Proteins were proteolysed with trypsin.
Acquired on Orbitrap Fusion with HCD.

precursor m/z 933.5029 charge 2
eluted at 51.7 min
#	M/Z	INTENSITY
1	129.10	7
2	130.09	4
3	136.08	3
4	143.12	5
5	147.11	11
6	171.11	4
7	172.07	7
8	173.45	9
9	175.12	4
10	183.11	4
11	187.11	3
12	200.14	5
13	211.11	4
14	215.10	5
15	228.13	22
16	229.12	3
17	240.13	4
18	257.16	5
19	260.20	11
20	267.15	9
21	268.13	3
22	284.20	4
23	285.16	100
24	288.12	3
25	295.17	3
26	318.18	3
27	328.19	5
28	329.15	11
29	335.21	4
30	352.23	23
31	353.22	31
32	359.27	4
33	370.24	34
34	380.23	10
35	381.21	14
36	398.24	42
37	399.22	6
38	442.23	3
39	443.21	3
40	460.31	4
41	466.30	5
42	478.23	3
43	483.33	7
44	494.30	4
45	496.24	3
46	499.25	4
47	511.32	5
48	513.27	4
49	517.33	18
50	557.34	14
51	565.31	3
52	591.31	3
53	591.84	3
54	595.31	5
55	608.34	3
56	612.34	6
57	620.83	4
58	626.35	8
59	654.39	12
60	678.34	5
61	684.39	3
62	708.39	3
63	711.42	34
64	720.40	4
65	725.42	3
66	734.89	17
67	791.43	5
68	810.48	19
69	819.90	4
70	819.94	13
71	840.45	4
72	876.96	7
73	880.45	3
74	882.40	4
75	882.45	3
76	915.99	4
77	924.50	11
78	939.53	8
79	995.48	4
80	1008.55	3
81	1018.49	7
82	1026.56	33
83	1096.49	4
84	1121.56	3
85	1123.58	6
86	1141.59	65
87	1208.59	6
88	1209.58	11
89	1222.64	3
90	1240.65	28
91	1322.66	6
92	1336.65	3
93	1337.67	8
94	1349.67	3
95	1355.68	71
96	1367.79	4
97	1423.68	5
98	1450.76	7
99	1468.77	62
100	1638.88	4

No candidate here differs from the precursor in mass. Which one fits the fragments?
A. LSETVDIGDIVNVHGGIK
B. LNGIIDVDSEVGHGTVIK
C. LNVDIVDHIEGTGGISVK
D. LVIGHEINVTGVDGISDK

B - LNGIIDVDSEVGHGTVIK. Matching the b and y ions to the spectrum gives 4 for A, 29 for B, 7 for C and 2 for D.

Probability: 99%
Interpreted peaks: 285.16 -> b3, 1355.68 -> y13, 1141.59 -> y11, 1468.77 -> y14, 398.24 -> b4, 370.24 -> a4, 711.42 -> y7, 1026.56 -> y10, 1240.65 -> y12, 228.13 -> b2, 810.48 -> y8, 517.33 -> y5, 734.89 -> y14^2, 381.21 -> b4-NH3, 819.94 -> y16^2, 654.39 -> y6, 924.50 -> prec-H2O^2, 260.20 -> y2, 147.11 -> y1, 380.23 -> b4-H2O, 267.15 -> b3-H2O, 939.53 -> y9, 626.35 -> b6, 1337.67 -> y13-H2O, 129.10 -> y1-H2O, 1450.76 -> y14-H2O, 172.07 -> int(NG), 876.96 -> y17^2, 483.33 -> a5, 1123.58 -> y11-H2O, 399.22 -> int(GIID), 200.14 -> a2, 791.43 -> y15^2, 511.32 -> b5, 328.19 -> int(IDV), 678.34 -> y13^2, 257.16 -> a3, 143.12 -> int(GI-CO), 215.10 -> int(DV), 171.11 -> int(GI), 1638.88 -> y16, 284.20 -> int(GII), 494.30 -> b5-NH3, 211.11 -> b2-NH3, 130.09 -> y1-NH3, 460.31 -> y4, 359.27 -> y3, 840.45 -> b8, 620.83 -> y12^2, 187.11 -> int(DV-CO), 708.39 -> b7-NH3, 608.34 -> b6-H2O, 229.12 -> int(ID), 725.42 -> b7, 268.13 -> b3-NH3, 1222.64 -> y12-H2O, 1349.67 -> b13, 443.21 -> int(IDVD), 1008.55 -> y10-H2O